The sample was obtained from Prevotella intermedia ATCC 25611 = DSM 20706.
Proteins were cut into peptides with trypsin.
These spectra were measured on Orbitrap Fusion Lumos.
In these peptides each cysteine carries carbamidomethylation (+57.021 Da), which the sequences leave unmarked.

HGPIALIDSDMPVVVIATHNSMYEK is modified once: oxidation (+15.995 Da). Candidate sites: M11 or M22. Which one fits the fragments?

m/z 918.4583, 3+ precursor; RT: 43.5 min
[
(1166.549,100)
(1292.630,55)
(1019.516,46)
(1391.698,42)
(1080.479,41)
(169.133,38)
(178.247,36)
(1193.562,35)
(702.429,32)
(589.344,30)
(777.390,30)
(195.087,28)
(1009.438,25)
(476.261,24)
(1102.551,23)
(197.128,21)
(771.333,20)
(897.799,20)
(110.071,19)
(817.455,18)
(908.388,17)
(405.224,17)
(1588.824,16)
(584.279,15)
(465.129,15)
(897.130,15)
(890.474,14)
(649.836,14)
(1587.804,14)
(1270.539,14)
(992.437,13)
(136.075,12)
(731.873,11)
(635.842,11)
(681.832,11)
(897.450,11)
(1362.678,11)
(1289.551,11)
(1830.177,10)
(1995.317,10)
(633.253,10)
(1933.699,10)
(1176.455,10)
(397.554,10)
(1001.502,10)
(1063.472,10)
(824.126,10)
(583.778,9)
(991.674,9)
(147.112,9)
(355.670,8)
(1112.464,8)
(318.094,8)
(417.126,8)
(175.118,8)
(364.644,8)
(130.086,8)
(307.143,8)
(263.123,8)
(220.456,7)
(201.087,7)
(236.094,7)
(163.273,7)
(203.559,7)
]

The answer is M11, corresponding to HGPIALIDSDM[Oxidation]PVVVIATHNSMYEK. Evidence: y(9)+ at 1080.479, y(11)+ at 1292.630 and y(12)+ at 1391.698. Fits M11. Does not fit M22.

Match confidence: confident, 99%
Interpreted peaks:
b(11)+	1166.55
y(11)+	1292.63
b(10)+	1019.52
y(12)+	1391.70
y(9)+	1080.48
internal PV-CO	169.13
y(10)+	1193.56
b(7)+	702.43
b(6)+	589.34
b(2)+	195.09
y(8)+	1009.44
b(5)+	476.26
b(11)-CH4SO+	1102.55
internal PV	197.13
y(6)+	771.33
imm. H	110.07
b(8)+	817.46
y(7)+	908.39
b(4)+	405.22
internal DSDM[Oxidation]	465.13
precursor-CH4SO+++	897.13
y(14)+	1587.80
imm. Y	136.08
b(13)++	681.83
b(13)+	1362.68
b(10)-H2O+	1001.50
b(11)++	583.78
y(1)+	147.11
internal DSD	318.09
y(1)-NH3+	130.09